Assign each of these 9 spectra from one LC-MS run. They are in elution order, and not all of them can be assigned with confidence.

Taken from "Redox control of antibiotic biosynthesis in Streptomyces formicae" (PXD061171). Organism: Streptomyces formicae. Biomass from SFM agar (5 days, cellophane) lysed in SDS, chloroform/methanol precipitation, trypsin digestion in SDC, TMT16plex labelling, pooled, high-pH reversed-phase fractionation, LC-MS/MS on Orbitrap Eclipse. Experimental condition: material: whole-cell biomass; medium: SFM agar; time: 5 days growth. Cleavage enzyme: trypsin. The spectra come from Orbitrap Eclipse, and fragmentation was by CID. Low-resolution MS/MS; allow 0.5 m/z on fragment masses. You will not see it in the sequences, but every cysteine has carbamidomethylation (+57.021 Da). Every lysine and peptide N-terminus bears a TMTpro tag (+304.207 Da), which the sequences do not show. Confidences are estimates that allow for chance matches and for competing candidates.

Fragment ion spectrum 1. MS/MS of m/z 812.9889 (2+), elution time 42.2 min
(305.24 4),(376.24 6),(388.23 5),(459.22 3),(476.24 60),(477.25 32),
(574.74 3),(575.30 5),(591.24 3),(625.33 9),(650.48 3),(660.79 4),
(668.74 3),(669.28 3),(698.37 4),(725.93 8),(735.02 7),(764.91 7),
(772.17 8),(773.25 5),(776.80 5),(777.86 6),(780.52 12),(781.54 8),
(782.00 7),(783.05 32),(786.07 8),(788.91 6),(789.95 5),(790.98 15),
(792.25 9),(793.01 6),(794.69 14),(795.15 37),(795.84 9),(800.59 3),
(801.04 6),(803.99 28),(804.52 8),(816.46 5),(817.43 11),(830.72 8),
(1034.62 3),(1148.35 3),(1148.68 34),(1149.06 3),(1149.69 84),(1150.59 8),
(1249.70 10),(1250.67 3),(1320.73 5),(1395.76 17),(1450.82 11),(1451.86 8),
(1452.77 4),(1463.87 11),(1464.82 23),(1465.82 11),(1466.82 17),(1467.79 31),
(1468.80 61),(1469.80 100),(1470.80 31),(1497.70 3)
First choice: AKPQ(+0.98)DTSIR, 50%; or AKPQDTSIR at M+1, 40%
The 1 Da shift has two readings: isotope or deamidation.
Ions assigned under the best match: 476.24 y(4), 591.24 y(5), 817.43 y(7), 1249.70 y(8), 625.33 y(8)++, 376.24 b(1), 1034.62 b(4), 1149.69 b(5), 575.30 b(5)++, 1250.67 b(6), 1450.82 b(8), 725.93 b(8)++, 459.22 y(4)-NH3, 1320.73 b(7)-NH3, 780.52 a(2), 803.99 parent-H2O++, 1150.59 b(5) M+1, 1451.86 b(8) M+1

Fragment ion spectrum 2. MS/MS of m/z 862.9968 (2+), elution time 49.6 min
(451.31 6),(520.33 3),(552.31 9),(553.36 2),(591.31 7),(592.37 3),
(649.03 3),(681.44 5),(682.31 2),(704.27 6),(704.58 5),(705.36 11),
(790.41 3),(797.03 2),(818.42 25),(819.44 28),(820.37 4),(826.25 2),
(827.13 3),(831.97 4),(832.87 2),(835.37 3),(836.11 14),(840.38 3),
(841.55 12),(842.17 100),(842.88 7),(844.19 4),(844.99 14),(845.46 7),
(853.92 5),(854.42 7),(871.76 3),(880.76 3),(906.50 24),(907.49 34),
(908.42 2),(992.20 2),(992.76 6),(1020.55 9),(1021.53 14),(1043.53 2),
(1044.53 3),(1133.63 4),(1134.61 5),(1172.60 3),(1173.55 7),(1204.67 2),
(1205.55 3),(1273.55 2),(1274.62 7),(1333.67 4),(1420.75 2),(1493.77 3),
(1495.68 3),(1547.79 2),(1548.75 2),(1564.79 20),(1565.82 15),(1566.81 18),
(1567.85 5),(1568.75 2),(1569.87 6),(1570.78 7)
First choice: SQALNPQETK at M+1, 99%
Ions assigned: 451.31 y(1), 552.31 y(2), 681.44 y(3), 906.50 y(5), 1020.55 y(6), 1133.63 y(7), 1204.67 y(8), 520.33 b(2), 591.31 b(3), 704.27 b(4), 818.42 b(5), 1043.53 b(7), 1172.60 b(8), 790.41 a(5), 553.36 y(2) M+1, 592.37 b(3) M+1, 682.31 y(3) M+1

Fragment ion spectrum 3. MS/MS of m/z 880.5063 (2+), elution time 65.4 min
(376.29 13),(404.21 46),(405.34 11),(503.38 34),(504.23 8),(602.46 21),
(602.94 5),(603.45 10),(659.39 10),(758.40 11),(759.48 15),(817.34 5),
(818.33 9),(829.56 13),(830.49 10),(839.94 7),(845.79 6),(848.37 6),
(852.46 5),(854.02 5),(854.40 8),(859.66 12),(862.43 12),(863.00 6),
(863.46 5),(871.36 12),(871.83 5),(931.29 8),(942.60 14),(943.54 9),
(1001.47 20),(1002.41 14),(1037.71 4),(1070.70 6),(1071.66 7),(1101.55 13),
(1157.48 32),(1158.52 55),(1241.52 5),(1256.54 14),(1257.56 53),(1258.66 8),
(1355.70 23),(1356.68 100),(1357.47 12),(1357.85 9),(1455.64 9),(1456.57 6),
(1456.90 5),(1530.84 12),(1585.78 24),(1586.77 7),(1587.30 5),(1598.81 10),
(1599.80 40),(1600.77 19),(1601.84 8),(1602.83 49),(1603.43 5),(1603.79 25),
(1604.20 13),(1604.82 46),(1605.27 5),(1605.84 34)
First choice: VVVGVAIQQQEER at M+1, 35%; or VVVGVAIQQQ(+0.98)EER, 25%; or VVVGVAIQ(+0.98)QQEER, 15%; or VVVGVAIQQ(+0.98)QEER, 15%
The 1 Da shift has two readings: isotope or deamidation.
Ions assigned under the best match: 817.34 y(6), 1001.47 y(8), 1157.48 y(10), 1256.54 y(11), 1355.70 y(12), 404.21 b(1), 503.38 b(2), 602.46 b(3), 659.39 b(4), 758.40 b(5), 829.56 b(6), 942.60 b(7), 1070.70 b(8), 376.29 a(1), 405.34 b(1) M+1, 504.23 b(2) M+1, 943.54 b(7) M+1, 1002.41 y(8) M+1

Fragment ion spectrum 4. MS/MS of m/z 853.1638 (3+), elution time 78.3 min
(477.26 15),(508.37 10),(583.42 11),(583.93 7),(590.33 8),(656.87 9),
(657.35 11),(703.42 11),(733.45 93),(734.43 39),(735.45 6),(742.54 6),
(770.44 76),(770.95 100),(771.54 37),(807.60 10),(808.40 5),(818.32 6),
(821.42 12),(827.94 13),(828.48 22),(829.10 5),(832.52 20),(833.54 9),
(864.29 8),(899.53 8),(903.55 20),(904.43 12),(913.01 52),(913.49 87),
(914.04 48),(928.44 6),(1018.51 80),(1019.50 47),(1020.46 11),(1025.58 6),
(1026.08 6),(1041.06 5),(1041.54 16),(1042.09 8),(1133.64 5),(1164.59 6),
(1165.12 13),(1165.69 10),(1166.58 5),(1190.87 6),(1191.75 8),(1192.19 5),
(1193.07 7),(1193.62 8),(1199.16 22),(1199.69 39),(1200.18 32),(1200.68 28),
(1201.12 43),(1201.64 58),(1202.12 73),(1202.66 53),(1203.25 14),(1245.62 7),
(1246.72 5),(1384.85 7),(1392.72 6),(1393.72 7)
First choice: GDLLEAN(+0.98)GGIFKPQGK, 95%
Ions assigned: 508.37 y(2), 733.45 y(4), 1165.69 y(5), 583.42 y(5)++, 770.95 y(9)++, 828.48 y(10)++, 1041.54 y(14)++, 477.26 b(2), 590.33 b(3), 703.42 b(4), 832.52 b(5), 903.55 b(6), 1018.51 b(7), 1245.62 b(10), 1392.72 b(11), 913.49 b(12)++, 1025.58 b(14)++, 656.87 y(6)++ or y(13)+++, 734.43 y(4) M+1, 833.54 b(5) M+1, 904.43 b(6) M+1, 1019.50 b(7) M+1, 1166.58 y(5) M+1, 1246.72 b(10) M+1

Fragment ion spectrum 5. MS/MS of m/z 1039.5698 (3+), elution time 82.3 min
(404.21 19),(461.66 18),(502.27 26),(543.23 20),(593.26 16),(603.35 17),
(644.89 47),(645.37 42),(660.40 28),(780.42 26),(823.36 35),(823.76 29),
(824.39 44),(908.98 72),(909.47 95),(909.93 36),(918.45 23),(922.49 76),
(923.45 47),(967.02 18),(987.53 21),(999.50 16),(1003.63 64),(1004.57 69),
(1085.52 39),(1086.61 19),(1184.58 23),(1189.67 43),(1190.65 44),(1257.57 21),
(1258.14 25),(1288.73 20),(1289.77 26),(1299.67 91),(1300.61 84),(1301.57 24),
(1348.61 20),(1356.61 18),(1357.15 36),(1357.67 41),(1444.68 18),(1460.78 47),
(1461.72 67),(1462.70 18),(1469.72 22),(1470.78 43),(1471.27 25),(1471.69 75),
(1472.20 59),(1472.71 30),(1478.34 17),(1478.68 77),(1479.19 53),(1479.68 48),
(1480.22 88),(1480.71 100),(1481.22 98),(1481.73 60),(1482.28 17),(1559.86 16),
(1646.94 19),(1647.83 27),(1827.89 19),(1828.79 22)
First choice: VQAGYVYVDGLSVGDVGEPALKDR at M+1, 99%
Ions assigned: 1003.63 y(6), 502.27 y(6)++, 1189.67 y(8), 1288.73 y(9), 1460.78 y(11), 1559.86 y(12), 780.42 y(12)++, 1646.94 y(13), 824.39 y(13)++, 909.47 y(15)++, 967.02 y(16)++, 1257.57 y(21)++, 1357.15 y(23)++, 404.21 b(1), 603.35 b(3), 660.40 b(4), 823.36 b(5), 922.49 b(6), 1085.52 b(7), 1184.58 b(8), 1299.67 b(9), 1469.72 b(11), 1827.89 b(15), 1471.69 b(23)++, 644.89 y(16)+++ or y(9)++, 923.45 b(6) M+1, 1086.61 b(7) M+1, 1300.61 b(9) M+1, 1828.79 b(15) M+1

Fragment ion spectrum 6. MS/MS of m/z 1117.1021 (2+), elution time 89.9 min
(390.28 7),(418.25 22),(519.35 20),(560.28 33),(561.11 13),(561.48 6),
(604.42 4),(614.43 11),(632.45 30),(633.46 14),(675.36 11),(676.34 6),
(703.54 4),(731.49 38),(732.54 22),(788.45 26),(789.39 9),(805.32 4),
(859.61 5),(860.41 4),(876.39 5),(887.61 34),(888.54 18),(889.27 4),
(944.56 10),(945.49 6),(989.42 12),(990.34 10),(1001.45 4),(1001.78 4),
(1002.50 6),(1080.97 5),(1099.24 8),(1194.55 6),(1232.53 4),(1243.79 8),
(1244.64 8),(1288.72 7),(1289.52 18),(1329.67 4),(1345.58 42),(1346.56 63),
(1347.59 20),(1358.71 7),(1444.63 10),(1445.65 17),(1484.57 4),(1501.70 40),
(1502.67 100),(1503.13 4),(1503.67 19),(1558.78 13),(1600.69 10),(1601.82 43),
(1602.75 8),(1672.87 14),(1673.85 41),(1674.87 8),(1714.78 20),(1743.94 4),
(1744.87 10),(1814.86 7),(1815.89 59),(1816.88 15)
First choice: ITLVGVGGIEN(+0.98)AEDAWQR, 65%; or ITLVGVGGIENAEDAWQ(+0.98)R, 20%; or ITLVGVGGIENAEDAWQR at M+1, 5%
The 1 Da shift has two readings: isotope or deamidation.
Ions assigned under the best match: 560.28 y(4), 675.36 y(5), 1232.53 y(10), 1289.52 y(11), 1346.56 y(12), 1445.65 y(13), 1502.67 y(14), 1601.82 y(15), 1714.78 y(16), 1815.89 y(17), 418.25 b(1), 519.35 b(2), 632.45 b(3), 731.49 b(4), 788.45 b(5), 887.61 b(6), 944.56 b(7), 1001.78 b(8), 1243.79 b(10), 1358.71 b(11), 1558.78 b(13), 1673.85 b(14), 1744.87 b(15), 1329.67 y(12)-NH3, 1484.57 y(14)-H2O, 614.43 b(3)-H2O, 390.28 a(1), 604.42 a(3), 703.54 a(4), 859.61 a(6), 561.11 y(4) M+1, 633.46 b(3) M+1, 676.34 y(5) M+1, 732.54 b(4) M+1, 789.39 b(5) M+1, 888.54 b(6) M+1, 945.49 b(7) M+1, 1244.64 b(10) M+1, 1347.59 y(12) M+1, 1602.75 y(15) M+1, 1674.87 b(14) M+1, 1816.88 y(17) M+1

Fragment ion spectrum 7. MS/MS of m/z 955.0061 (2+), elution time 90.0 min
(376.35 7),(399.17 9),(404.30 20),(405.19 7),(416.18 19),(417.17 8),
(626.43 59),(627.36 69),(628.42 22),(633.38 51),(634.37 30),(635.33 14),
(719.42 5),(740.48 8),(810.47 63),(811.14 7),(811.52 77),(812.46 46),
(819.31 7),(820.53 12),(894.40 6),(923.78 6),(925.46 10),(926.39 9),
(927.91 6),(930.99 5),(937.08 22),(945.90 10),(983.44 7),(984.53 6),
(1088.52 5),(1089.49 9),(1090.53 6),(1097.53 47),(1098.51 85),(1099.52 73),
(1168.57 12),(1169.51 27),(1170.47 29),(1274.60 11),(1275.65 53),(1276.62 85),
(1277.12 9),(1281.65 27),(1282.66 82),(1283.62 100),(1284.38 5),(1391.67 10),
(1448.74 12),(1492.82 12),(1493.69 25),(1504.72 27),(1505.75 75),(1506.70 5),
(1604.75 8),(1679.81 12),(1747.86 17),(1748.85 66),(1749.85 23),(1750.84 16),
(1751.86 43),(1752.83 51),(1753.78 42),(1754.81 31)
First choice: VGGDWYDAIPLPGSR at M+2, 99%
Ions assigned: 416.18 y(4), 626.43 y(6), 810.47 y(8), 925.46 y(9), 1088.52 y(10), 1274.60 y(11), 404.30 b(1), 633.38 b(4), 819.31 b(5), 1097.53 b(7), 1168.57 b(8), 1281.65 b(9), 399.17 y(4)-NH3, 376.35 a(1), 405.19 b(1) M+1

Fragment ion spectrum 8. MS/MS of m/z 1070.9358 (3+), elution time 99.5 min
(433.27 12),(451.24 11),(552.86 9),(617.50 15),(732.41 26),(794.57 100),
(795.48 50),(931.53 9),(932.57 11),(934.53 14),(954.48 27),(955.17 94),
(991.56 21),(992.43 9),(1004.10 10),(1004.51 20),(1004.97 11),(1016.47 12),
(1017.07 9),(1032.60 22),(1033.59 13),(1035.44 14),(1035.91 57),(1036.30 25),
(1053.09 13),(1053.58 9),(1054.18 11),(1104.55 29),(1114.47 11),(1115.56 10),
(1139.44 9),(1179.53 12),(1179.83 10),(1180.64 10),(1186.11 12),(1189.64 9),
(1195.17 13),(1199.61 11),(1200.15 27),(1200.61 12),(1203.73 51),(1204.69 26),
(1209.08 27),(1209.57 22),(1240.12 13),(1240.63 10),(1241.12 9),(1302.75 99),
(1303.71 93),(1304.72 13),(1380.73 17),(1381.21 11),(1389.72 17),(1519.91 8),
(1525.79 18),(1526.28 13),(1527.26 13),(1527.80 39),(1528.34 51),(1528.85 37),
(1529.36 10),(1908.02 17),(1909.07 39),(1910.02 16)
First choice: QALDTTGLVVPMATTNLFTHPVFK at M+1, 55%; or QALDTTGLVVPMATTN(+0.98)LFTHPVFK, 40%
The 1 Da shift has two readings: isotope or deamidation.
Ions assigned under the best match: 451.24 y(1), 794.57 y(4), 931.53 y(5), 1032.60 y(6), 1179.53 y(7), 1908.02 y(14), 954.48 y(14)++, 1004.51 y(15)++, 1053.58 y(16)++, 1189.64 y(19)++, 1240.12 y(20)++, 433.27 b(1), 617.50 b(3), 732.41 b(4), 934.53 b(6), 991.56 b(7), 1104.55 b(8), 1203.73 b(9), 1302.75 b(10), 1016.47 b(17)++, 1209.08 b(20)++, 1199.61 b(20)-H2O++, 1389.72 y(23)++ or y(9)-NH3, 795.48 y(4) M+1, 992.43 b(7) M+1, 1033.59 y(6) M+1, 1204.69 b(9) M+1, 1303.71 b(10) M+1

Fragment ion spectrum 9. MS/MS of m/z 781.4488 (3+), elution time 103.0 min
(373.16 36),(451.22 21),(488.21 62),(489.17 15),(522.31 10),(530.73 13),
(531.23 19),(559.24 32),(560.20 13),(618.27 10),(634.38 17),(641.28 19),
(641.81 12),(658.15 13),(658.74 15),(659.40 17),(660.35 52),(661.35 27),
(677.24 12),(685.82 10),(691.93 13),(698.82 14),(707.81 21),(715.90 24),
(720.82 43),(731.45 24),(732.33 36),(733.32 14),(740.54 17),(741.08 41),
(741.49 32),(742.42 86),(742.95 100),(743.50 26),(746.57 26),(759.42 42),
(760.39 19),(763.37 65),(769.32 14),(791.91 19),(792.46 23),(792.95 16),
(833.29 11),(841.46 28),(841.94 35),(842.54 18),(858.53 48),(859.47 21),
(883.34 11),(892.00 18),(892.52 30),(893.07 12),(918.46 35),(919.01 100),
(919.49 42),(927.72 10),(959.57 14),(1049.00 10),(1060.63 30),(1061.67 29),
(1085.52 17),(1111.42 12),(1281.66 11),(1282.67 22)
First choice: IEAILDTPVNIVVTADPTR at M+1, 99%
Ions assigned: 373.16 y(3), 488.21 y(4), 559.24 y(5), 660.35 y(6), 759.42 y(7), 858.53 y(8), 1085.52 y(10), 1281.66 y(12), 641.28 y(12)++, 691.93 y(13)++, 618.27 b(3), 731.45 b(4), 959.57 b(6), 1060.63 b(7), 685.82 b(10)++, 742.42 b(11)++, 792.46 b(12)++, 841.94 b(13)++, 892.52 b(14)++, 927.72 b(15)++, 740.54 y(14)-H2O++, 918.46 b(15)-H2O++, 489.17 y(4) M+1, 560.20 y(5) M+1, 661.35 y(6) M+1, 760.39 y(7) M+1, 859.47 y(8) M+1